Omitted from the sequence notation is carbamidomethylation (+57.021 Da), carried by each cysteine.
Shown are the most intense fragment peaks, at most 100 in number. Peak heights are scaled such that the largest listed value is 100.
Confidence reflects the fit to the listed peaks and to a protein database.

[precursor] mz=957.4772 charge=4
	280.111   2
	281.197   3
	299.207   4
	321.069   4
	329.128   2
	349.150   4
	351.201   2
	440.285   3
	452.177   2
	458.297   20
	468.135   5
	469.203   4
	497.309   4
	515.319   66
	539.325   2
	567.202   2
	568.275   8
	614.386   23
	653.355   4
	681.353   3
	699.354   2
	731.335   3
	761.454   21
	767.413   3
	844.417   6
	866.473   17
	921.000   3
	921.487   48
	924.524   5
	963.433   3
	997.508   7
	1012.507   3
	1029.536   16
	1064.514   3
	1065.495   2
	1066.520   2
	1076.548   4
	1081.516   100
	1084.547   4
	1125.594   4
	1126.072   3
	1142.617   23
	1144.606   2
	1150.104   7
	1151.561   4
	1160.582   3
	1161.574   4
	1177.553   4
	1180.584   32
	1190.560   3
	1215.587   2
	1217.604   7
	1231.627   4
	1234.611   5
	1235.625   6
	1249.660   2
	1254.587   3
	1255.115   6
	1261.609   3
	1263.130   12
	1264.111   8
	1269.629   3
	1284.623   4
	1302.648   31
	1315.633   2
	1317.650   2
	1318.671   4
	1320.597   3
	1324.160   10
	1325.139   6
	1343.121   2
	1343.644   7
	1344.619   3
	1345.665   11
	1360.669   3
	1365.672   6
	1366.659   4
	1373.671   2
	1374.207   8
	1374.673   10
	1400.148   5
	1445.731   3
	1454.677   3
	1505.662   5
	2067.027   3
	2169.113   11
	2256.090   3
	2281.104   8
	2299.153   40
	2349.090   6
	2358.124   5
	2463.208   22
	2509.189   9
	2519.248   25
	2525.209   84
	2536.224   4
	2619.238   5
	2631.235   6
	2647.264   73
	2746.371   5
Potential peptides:
#1 GKLPEGANVYLCPATLRPETMYGQVCCFVGPTLK [0.99]
Modifications: only the fixed ones | Bonds covered: 20 of 33 | From protein: leucine--tRNA ligase (SMACR_08166, A0A8S8ZKG9) | Residues: 321-354 | Species: Sordaria macrospora | Observed mass: 3825.880 Da
Peak labels:
mz,ion
281.197,b3-H2O
299.207,b3
321.069,CC internal
329.128,CPA internal
349.150,YGQ internal
440.285,y4-H2O
458.297,y4
468.135,CCF internal
469.203,PEGAN internal
497.309,y5-H2O
515.319,y5
567.202,VCCF internal
568.275,PEGANV internal
614.386,y6
653.355,b7
761.454,y7
767.413,b8
866.473,b9
921.000,b17^2+
921.487,y8
1012.507,b10-NH3
1029.536,b10
1081.516,y9
1084.547,b20^2+
1125.594,b11-NH3
1142.617,b11
1180.584,y10
1231.627,b22^2+
1254.587,y22-NH3^2+
1263.130,y22^2+
1284.623,b12-H2O
1302.648,b12
1315.633,b24-NH3^2+
1324.160,b24^2+
1343.121,y23^2+
1365.672,y12
1373.671,b25^2+
2256.090,y19
2299.153,b21
2519.248,b23
2525.209,y22
2647.264,b24
2746.371,b25

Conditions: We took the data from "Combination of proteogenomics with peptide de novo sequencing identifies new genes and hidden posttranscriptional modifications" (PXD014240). The sample was taken from Sordaria macrospora. Recorded for this sample: strain: R19027 (wild type); genotype: wild type; genome: PRJNA391581; material: mycelium; time: 7 days; medium: BMM liquid medium; method: trypsin digestion, pH 8. The proteins underwent trypsin digestion.